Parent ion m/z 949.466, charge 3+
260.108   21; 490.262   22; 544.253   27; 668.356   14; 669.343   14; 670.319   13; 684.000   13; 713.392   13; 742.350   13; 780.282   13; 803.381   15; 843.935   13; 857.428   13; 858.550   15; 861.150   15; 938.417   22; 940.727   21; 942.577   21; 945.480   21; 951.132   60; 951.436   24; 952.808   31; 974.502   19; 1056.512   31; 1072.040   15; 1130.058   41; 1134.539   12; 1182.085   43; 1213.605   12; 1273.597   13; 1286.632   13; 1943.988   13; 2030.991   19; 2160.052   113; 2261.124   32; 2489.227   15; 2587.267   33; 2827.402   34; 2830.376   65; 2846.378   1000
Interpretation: VC[+57.0215]VQTVESGAMTK[+72.0211]DLAGC[+57.0215]IHGLSNVK
Certainty: 0.25
Competing matches: VC[+57.0215]VQTVESGAMTKDLAGC[+57.0215]IHGLSNVK[+72.0211] - 0.10
The doubt is over which residue is modified.
Annotation for the leading candidate:
260.108	b2
669.343	b6-H2O
670.319	b6-NH3
1130.058	y21^2
1943.988	y18
2030.991	y19
2160.052	y20
2587.267	y24
2846.378	p

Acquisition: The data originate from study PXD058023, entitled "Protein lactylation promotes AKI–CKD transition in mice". This one is from Mus musculus. The sample: material: kidney. Digestion enzyme: trypsin. MS used: timsTOF Pro. Multiply charged fragments may be listed at their singly charged m/z, since the data were charge-deconvoluted.